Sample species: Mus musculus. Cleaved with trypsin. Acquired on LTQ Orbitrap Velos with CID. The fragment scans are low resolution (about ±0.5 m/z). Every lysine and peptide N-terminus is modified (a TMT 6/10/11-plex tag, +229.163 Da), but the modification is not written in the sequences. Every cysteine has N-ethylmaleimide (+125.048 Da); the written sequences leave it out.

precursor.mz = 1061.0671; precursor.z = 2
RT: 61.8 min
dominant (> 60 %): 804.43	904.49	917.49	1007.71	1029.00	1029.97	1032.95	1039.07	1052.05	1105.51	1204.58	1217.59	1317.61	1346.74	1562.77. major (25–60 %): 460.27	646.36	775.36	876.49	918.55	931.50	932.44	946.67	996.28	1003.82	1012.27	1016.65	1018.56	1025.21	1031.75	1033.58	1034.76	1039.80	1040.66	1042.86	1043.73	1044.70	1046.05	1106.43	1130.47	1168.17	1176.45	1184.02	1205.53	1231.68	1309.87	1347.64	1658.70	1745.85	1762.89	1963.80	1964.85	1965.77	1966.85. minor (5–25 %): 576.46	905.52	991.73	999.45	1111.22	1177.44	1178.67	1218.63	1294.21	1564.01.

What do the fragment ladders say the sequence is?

Precursor at m/z 1061.0671 and 2+, hence neutral mass 2120.120 Da.

y series, read from the C-terminus, starting from water plus a proton (19.018):
y ion 576.46: +557.44 = an unresolved gap
y ion 804.43: +227.97 = C(+125.05)
y ion 917.49: +113.06 = L/I
y ion 1016.65: +99.16 = V
y ion 1130.47: +113.82 = N
y ion 1217.59: +87.12 = S
y ion 1346.74: +129.15 = E
y ion 1562.77: +216.03 = a gap (could be D + T, or E + S, in either order)
y ion 1762.89: +200.12 = a gap (could be A + E, or L/I + S, or T + V, in either order)
From the last y ion to the intact peptide (MH+): 358.24 = E with the terminal +229.16

b ions: N-terminus first, starting mass one proton (1.007):
b2 460.27: +459.26 = a gap (could be D + D, or E + T, or M + V, after taking off the terminal +229.16, in either order)
b ion 646.36: +186.09 = a gap (could be W, or A + D, or E + G, or S + V, in either order)
b ion 775.36: +129.00 = E
b ion 904.49: +129.13 = E
b ion 1105.51: +201.02 = a gap (could be N + S, in either order)
b ion 1204.58: +99.07 = V
b ion 1317.61: +113.03 = L/I
b ion 1658.70: +341.09 = a gap (could be C(+125.05) + L/I, in either order)
b ion 1745.85: +87.15 = S
MH+ less water exceeds the last b ion by 357.27, corresponding to K(+229.16)

Given the precursor mass, the b ion at 460.27 and the y ion at 1762.89 break bonds that are 101.03 apart: T
Given the precursor mass, the b ion at 460.27 and the y ion at 1562.77 break bonds that are 99.09 apart: V
Given the precursor mass, the b ion at 646.36 and the y ion at 1562.77 break bonds that are 87.00 apart: S
Given the precursor mass, the b ion at 1658.70 and the y ion at 576.46 break bonds that are 113.03 apart: L/I

Matched peptide: ETVSEESNVLCLSK. Calculated mass: 2120.108 Da. Caveat: nothing in these steps tells L from I.

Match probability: 0.99
Marked peaks:
| m/z | ion |
|---|---|
| 576.46 | y3+ |
| 804.43 | y4+ |
| 917.49 | y5+ |
| 1016.65 | y6+ |
| 1130.47 | y7+ |
| 1217.59 | y8+ |
| 1346.74 | y9+ |
| 1562.77 | y11+ |
| 1762.89 | y13+ |
| 460.27 | b2+ |
| 646.36 | b4+ |
| 775.36 | b5+ |
| 904.49 | b6+ |
| 1105.51 | b8+ |
| 1204.58 | b9+ |
| 1317.61 | b10+ |
| 1658.70 | b12+ |
| 1745.85 | b13+ |
| 1052.05 | precursor-H2O++ |
| 905.52 | b6+ isotope |
| 918.55 | y5+ isotope |
| 1106.43 | b8+ isotope |
| 1205.53 | b9+ isotope |
| 1218.63 | y8+ isotope |
| 1347.64 | y9+ isotope |